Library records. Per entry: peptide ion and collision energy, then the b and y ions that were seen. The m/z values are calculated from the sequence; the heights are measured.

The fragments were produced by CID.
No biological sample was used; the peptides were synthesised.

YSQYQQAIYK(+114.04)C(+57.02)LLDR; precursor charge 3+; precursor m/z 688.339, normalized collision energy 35
#1 251.1026 <5> [b2]
#2 290.1459 <10> [y2]
#3 338.6760 <1> [y5 2+]
#4 379.1612 <7> [b3]
#5 403.2299 <23> [y3]
#6 459.7449 <19> [y6 2+]
#7 516.3140 <17> [y4]
#8 541.2766 <87> [y7 2+]
#9 542.2245 <9> [b4]
#10 597.8186 <39> [y8 2+]
#11 633.3372 <22> [y9 2+]
#12 670.2831 <31> [b5]
#13 676.3447 <53> [y5]
#14 697.3665 <8> [y10 2+]
#15 761.3958 <26> [y11 2+]
#16 774.3510 <4> [b11 2+]
#17 798.3417 <5> [b6]
#18 830.8931 <6> [b12 2+]
#19 842.9274 <100> [y12 2+]
#20 869.3788 <12> [b7]
#21 887.4351 <3> [b13 2+]
#22 906.9567 <70> [y13 2+]
#23 918.4825 <16> [y6]
#24 944.9485 <8> [b14 2+]
#25 950.4727 <45> [y14 2+]
#26 982.4629 <19> [b8]
#27 1081.5459 <19> [y7]
#28 1145.5262 <5> [b9]
#29 1194.6300 <3> [y8]

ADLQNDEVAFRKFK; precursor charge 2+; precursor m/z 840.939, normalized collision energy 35
#1 294.1812 <4> [y2]
#2 300.1554 <1> [b3]
#3 422.2762 <3> [y3]
#4 428.2140 <2> [b4]
#5 512.8005 <2> [y8 2+]
#6 542.2569 <2> [b5]
#7 578.3773 <10> [y4]
#8 627.3355 <5> [y10 2+]
#9 657.2839 <10> [b6]
#10 691.3647 <5> [y11 2+]
#11 694.3519 <7> [b12 2+]
#12 725.4457 <12> [y5]
#13 747.9068 <100> [y12 2+]
#14 767.8860 <38> [b13 2+]
#15 786.3264 <3> [b7]
#16 796.4828 <34> [y6]
#17 805.4203 <11> [y13 2+]
#18 885.3948 <3> [b8]
#19 895.5512 <12> [y7]
#20 956.4319 <3> [b9]
#21 1024.5939 <33> [y8]
#22 1103.5004 <2> [b10]
#23 1139.6207 <7> [y9]
#24 1253.6637 <11> [y10]
#25 1259.6014 <8> [b11]
#26 1381.7223 <2> [y11]
#27 1387.6964 <8> [b12]

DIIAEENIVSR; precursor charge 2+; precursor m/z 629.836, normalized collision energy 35
#1 229.1183 <31> [b2]
#2 262.1510 <42> [y2]
#3 342.2024 <40> [b3]
#4 361.2194 <41> [y3]
#5 413.2395 <27> [b4]
#6 459.2380 <1> [y8 2+]
#7 474.3035 <10> [y4]
#8 515.7800 <100> [y9 2+]
#9 542.2820 <24> [b5]
#10 572.3220 <2> [y10 2+]
#11 588.3464 <27> [y5]
#12 671.3246 <14> [b6]
#13 717.3890 <41> [y6]
#14 785.3676 <7> [b7]
#15 846.4316 <53> [y7]
#16 898.4517 <31> [b8]
#17 917.4687 <96> [y8]
#18 997.5201 <46> [b9]
#19 1030.5527 <26> [y9]
#20 1084.5521 <10> [b10]